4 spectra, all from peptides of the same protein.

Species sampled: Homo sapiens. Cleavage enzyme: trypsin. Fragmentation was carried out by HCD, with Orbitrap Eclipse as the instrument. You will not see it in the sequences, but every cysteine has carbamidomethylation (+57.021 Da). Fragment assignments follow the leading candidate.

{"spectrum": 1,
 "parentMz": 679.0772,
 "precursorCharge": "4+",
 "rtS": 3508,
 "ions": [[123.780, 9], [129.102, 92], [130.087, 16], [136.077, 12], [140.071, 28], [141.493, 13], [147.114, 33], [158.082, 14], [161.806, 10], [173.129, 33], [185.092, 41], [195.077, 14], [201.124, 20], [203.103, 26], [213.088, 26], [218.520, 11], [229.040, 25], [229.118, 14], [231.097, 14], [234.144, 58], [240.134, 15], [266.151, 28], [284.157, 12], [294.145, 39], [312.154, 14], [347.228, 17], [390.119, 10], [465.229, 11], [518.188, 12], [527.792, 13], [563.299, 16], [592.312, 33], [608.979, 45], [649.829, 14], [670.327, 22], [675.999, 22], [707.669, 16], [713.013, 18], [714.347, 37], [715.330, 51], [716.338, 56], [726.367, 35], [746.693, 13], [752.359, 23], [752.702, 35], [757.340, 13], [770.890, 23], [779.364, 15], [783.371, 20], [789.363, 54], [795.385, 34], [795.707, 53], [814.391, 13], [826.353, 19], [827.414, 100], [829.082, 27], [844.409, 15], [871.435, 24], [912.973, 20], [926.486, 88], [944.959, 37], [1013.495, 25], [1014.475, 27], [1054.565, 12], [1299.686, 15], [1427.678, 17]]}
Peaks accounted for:
  147.114 y1
  234.144 y2
  347.228 y3
  563.299 y5
  726.367 y6
  827.414 y7
  926.486 y8
  1054.565 y9
  527.792 y9^2
  592.312 y10^2
  649.829 y11^2
  1427.678 y12
  714.347 y12^2
  770.890 y13^2
  814.391 y14^2
  871.435 y15^2
  944.959 y16^2
  1013.495 y17^2
  675.999 y17^3
  752.359 y19^3
  795.385 y20^3
  231.097 b2
  746.693 b19^3
  129.102 y1-H2O
  130.087 y1-NH3
  213.088 b2-H2O
  312.154 b3-H2O
  757.340 b13-NH3^2
  203.103 a2
  173.129 TV-CO internal
  201.124 TV internal
  229.118 VE internal
  136.077 imm. Y
Sequence: ETVETQHFNSIEDEKVTYSEISK (0.99)

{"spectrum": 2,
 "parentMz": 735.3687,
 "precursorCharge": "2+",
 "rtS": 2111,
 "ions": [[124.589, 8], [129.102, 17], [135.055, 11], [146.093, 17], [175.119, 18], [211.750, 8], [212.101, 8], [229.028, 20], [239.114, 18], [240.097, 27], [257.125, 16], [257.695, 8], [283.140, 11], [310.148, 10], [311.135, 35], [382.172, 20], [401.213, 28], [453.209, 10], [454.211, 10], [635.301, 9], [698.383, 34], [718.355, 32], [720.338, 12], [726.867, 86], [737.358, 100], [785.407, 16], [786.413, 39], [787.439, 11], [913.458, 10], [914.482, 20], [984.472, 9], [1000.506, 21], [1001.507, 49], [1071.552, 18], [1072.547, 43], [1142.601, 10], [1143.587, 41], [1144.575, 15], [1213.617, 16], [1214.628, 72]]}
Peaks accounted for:
  175.119 y1
  401.213 y3
  698.383 y6
  785.407 y7
  913.458 y8
  1000.506 y9
  1071.552 y10
  1142.601 y11
  1213.617 y12
  257.125 b2
  239.114 b2-H2O
  240.097 b2-NH3
  310.148 b3-H2O
  311.135 b3-NH3
  382.172 b4-NH3
  453.209 b5-NH3
  726.867 p-NH3^2
Sequence: QQAAASQSPSLPER (0.99)

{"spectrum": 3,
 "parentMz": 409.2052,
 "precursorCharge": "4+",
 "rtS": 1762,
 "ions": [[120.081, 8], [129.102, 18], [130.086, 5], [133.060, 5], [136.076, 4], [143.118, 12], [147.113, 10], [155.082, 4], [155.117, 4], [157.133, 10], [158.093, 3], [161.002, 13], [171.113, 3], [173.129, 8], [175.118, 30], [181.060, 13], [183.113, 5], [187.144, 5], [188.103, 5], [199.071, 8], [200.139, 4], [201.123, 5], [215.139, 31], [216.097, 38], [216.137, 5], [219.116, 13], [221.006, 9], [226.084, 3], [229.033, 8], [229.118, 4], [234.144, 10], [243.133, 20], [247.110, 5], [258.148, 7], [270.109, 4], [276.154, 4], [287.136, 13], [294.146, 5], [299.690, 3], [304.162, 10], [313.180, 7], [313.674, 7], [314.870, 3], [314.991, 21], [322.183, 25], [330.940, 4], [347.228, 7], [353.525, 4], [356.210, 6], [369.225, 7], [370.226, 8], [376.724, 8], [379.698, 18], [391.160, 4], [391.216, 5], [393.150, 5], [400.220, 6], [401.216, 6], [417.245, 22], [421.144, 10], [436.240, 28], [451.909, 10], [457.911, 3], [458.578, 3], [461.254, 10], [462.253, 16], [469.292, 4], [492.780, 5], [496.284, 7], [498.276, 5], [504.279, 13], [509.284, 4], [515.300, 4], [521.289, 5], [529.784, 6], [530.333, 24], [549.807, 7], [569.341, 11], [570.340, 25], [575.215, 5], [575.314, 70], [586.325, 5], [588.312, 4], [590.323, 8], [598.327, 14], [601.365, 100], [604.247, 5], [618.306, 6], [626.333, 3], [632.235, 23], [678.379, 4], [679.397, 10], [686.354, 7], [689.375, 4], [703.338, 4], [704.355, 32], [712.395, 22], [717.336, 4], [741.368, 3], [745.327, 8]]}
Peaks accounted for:
  175.118 y1
  515.300 y4
  322.183 y5^2
  379.698 y6^2
  436.240 y7^2
  492.780 y8^2
  521.289 y9^2
  549.807 y10^2
  598.327 y11^2
  158.093 y1-NH3
  498.276 y4-NH3
  626.333 y5-NH3
  313.180 y5-H2O^2
  313.674 y5-NH3^2
  741.368 y6-NH3
  421.144 b4-H2O
  575.215 b6-H2O
  632.235 b7-H2O
  745.327 b8-H2O
Sequence: EGDHPGGLLDQPSRR (0.99)

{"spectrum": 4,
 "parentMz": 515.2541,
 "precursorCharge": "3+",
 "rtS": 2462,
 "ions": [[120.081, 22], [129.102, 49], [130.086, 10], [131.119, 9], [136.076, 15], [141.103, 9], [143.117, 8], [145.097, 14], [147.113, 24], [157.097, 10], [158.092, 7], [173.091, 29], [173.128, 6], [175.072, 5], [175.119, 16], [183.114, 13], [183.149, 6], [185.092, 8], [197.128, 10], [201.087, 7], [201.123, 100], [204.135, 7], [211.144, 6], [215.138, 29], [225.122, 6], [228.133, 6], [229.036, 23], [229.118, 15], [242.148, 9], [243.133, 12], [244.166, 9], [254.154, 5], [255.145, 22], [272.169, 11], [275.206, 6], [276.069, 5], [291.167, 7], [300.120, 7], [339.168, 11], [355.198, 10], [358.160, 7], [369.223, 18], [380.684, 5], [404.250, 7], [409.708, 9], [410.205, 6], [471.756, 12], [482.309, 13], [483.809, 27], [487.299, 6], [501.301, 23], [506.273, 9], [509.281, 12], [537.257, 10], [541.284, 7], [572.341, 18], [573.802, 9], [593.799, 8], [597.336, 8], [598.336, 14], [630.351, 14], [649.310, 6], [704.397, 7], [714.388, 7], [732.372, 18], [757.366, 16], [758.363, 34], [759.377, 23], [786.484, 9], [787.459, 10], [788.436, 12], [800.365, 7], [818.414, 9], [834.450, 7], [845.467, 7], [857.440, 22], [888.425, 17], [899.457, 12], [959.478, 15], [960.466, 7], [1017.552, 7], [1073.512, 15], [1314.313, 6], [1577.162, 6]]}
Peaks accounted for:
  147.113 y1
  275.206 y2
  404.250 y3
  501.301 y4
  630.351 y5
  759.377 y6
  888.425 y7
  959.478 y8
  1073.512 y9
  537.257 y9^2
  593.799 y10^2
  229.118 b2
  358.160 b3
  129.102 y1-H2O
  130.086 y1-NH3
  242.148 y4-H2O^2
  649.310 y11-H2O^2
  201.123 a2
  355.198 PEK internal
Sequence: DLEINAEEEPEKK (0.99)
Likely also present: TAVCDIPPR (2+), giving b2 173.091, y1 175.119, y2 272.169, y3 369.223, y4 482.309, y5 597.336, y6 757.366

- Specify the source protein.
  Ankyrin-3 (ANK3, Q12955).